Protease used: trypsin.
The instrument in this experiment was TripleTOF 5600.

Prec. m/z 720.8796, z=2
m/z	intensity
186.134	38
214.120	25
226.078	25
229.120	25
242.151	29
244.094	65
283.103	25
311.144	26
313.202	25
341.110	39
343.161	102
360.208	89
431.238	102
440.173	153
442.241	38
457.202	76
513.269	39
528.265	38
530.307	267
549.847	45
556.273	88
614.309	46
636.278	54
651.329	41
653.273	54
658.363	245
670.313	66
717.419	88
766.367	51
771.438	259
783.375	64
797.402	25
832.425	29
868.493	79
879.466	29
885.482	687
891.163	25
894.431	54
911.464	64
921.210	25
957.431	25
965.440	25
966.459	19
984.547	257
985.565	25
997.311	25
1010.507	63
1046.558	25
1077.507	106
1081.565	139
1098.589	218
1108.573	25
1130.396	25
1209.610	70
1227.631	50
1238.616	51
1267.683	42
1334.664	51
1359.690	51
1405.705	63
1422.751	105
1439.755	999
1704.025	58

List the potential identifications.
1. GGVENVNLQVANAR	almost certain

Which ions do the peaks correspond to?
b3 (214.120), internal EN-H2O (226.078), internal VE (229.120), internal LQ (242.151), internal EN (244.094), b4 (343.161), y3 (360.208), y4 (431.238), b5-NH3 (440.173), b5 (457.202), y5-NH3 (513.269), y5 (530.307), b6 (556.273), y11²⁺ (614.309), b7-NH3 (653.273), y6 (658.363), b7 (670.313), b8-NH3 (766.367), y7 (771.438), b8 (783.375), y8-NH3 (868.493), y8 (885.482), b9-NH3 (894.431), b9 (911.464), y9 (984.547), y9 isotope (985.565), b10 (1010.507), b11 (1081.565), y10 (1098.589), y11-H2O (1209.610), y11 (1227.631)

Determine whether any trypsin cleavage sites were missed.
The peptide contains none.

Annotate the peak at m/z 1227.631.
m/z 1227.631 is assigned as y11, that is, the last 11 residues (ENVNLQVANAR), charge 1+.

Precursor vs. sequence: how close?
Computed m/z 720.8813, giving -2.4 ppm error.

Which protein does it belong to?
2-hydroxyacid dehydrogenase (FZ928_16065, A0A5C2LK19), residues 100 to 113; the same sequence is also encoded elsewhere (other genes: 9).